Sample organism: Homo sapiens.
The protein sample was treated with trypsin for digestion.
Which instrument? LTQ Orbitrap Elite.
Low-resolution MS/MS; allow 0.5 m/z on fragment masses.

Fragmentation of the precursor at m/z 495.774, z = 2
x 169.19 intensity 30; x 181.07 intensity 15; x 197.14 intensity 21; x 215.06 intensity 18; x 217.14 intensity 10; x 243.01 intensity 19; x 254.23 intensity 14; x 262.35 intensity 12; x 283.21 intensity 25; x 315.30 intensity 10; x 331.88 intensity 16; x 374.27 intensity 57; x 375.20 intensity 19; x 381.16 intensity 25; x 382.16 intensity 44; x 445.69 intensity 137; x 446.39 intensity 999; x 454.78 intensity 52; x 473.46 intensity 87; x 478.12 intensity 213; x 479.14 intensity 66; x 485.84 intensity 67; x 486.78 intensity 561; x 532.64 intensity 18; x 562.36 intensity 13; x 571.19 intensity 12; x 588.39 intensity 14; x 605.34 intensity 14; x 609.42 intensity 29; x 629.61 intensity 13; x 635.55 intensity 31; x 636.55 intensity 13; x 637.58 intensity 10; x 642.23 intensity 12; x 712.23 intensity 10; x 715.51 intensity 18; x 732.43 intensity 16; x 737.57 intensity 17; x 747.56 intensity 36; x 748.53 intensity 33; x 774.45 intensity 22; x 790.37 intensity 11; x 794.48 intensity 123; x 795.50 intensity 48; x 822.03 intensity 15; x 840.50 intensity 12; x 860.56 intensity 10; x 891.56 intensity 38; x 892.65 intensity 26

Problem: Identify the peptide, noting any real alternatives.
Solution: VPGQEETVK(+4), probability 95%

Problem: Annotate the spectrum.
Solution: a2 (169.19), b2 (197.14), b4 (382.16), y8 2+ (446.39), parent-H2O 2+ (486.78), y5 (609.42), y7 (794.48), y7 13C (795.50), y8 (891.56), y8 13C (892.65)

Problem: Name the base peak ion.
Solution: The peak at m/z 446.39 belongs to y8 2+, i.e. the last 8 residues (PGQEETVK), charge 2+.